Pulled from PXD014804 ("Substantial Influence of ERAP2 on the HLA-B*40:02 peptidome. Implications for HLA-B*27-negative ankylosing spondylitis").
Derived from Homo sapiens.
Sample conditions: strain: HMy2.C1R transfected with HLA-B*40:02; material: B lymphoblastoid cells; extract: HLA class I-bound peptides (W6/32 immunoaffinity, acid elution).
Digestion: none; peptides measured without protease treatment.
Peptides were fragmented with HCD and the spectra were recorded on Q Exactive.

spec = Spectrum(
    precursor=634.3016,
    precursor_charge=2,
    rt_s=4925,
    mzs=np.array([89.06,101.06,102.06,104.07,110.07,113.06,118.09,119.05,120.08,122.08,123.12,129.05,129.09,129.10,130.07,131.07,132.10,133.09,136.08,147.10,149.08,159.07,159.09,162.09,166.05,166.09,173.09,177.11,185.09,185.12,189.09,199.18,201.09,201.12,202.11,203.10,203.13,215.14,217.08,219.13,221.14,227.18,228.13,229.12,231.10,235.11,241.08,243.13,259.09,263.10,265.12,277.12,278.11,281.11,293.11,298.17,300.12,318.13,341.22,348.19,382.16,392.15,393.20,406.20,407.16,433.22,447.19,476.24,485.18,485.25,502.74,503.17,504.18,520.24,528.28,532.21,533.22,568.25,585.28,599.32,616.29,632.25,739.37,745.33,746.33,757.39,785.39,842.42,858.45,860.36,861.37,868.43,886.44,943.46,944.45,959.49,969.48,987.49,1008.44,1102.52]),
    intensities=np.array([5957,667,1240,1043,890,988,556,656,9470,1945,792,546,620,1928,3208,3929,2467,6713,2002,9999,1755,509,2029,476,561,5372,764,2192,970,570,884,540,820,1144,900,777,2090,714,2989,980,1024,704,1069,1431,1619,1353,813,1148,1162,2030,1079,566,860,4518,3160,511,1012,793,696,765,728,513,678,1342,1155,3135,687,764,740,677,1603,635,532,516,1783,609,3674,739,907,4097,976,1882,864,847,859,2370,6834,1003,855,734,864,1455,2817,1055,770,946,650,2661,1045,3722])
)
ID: RELEAWTTDF 0.99
Modifications: none | Calculated mass: 1266.5881 Da | Mass error: +0.5 ppm | Intensity explained: 34% | Cleavages seen: 6 of 9 | Organism: Homo sapiens | Observed mass: 1266.589 Da | Order taken from the database: R1-E4
Fragment assignments: imm(E) (102.06), imm(F) (120.08), imm(W) (159.09), y1 (166.09), y2-H2O (263.10), y2 (281.11), int(TTD-H2O) (300.12), int(TTD) (318.13), y3 (382.16), b6++ (393.20), b8-H2O++ (485.25), b4 (528.28), b5 (599.32), a6 (757.39), b6 (785.39), a7 (858.45), b7-H2O (868.43), b7 (886.44), a8 (959.49), b8-H2O (969.48), b8 (987.49), b9 (1102.52)